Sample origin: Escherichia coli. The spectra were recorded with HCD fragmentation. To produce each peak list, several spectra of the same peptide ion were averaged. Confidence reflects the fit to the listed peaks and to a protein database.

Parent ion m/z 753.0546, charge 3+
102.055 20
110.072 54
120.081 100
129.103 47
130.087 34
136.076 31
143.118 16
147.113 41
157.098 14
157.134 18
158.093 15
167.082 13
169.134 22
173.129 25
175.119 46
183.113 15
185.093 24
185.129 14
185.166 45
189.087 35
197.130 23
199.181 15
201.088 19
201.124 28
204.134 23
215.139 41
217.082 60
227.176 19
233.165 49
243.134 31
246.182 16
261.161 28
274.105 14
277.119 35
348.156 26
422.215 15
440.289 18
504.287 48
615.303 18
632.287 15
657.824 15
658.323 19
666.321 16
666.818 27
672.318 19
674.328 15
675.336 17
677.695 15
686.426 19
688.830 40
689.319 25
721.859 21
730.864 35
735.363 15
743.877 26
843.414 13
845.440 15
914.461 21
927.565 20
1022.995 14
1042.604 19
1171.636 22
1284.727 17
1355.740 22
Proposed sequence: M[Oxidation]RPGDVLGALTGDIGLDGADIGK, 85%
Formula: C95H161N27O34S
Calculated monoisotopic mass: 2256.1420 Da
Cleavages seen: 6 of 22
Protein match: ATP-dependent RNA helicase DbpA (dbpA, P21693)
Residues: 395-417
Species: Escherichia coli
Ion assignments:
129.10  y1-H2O
147.11  y1
130.09  y1-NH3
243.13  y5-H2O 2+
204.13  y2
672.32  b6
675.34  y7
735.36  b15 2+
845.44  y9